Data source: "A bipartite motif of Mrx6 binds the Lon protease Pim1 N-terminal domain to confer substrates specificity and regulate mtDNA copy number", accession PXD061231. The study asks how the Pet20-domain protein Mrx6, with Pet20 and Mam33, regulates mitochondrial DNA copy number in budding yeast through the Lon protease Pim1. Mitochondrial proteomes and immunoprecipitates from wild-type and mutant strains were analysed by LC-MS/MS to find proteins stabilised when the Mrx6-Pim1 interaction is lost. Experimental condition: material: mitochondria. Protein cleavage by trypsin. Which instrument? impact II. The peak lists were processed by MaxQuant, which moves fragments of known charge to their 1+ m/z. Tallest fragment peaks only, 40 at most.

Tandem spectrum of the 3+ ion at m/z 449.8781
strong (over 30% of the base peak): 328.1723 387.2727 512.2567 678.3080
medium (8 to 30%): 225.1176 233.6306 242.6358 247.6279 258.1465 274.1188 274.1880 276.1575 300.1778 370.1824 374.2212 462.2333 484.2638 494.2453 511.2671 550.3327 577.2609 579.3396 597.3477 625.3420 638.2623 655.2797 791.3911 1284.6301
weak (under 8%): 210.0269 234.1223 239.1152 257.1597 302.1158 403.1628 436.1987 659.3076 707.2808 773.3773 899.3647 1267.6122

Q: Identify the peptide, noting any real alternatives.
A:
#1 KFC(cam)SDC(cam)YLVR, 99%

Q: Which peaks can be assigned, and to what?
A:
274.1880: y2
387.2727: y3
550.3327: y4
436.1987: b3
638.2623: b5
257.1597: y2-17